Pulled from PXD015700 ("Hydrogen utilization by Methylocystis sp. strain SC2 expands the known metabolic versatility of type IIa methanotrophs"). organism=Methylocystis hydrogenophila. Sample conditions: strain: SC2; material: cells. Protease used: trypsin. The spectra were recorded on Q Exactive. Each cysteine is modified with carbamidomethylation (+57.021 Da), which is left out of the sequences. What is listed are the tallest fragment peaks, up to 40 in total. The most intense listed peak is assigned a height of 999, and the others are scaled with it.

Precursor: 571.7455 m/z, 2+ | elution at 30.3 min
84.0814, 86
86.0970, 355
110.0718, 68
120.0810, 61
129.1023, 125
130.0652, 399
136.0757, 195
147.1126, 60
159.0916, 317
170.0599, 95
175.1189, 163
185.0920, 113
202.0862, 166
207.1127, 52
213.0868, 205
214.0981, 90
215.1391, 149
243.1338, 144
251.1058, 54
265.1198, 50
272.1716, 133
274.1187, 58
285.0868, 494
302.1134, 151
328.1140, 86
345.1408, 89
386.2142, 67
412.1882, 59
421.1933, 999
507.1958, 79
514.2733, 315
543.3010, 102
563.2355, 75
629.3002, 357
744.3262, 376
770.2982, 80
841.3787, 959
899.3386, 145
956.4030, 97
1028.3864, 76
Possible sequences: {"WDPDDGANPR": "99%"}
Elemental formula: C48H67N15O18
Monoisotopic mass: 1141.4789 Da
Share of listed intensity explained: 58%
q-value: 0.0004
What each peak is:
| m/z | ion |
|---|---|
| 159.0916 | immonium W |
| 175.1189 | y(1)+ |
| 185.0920 | int. DP-CO |
| 213.0868 | int. DP |
| 272.1716 | y(2)+ |
| 274.1187 | a(2)+ |
| 302.1134 | b(2)+ |
| 328.1140 | int. DPD |
| 386.2142 | y(3)+ |
| 412.1882 | y(8)-H2O++ |
| 421.1933 | y(8)++ |
| 514.2733 | y(5)+ |
| 563.2355 | prec-NH3++ |
| 629.3002 | y(6)+ |
| 744.3262 | y(7)+ |
| 841.3787 | y(8)+ |
| 956.4030 | y(9)+ |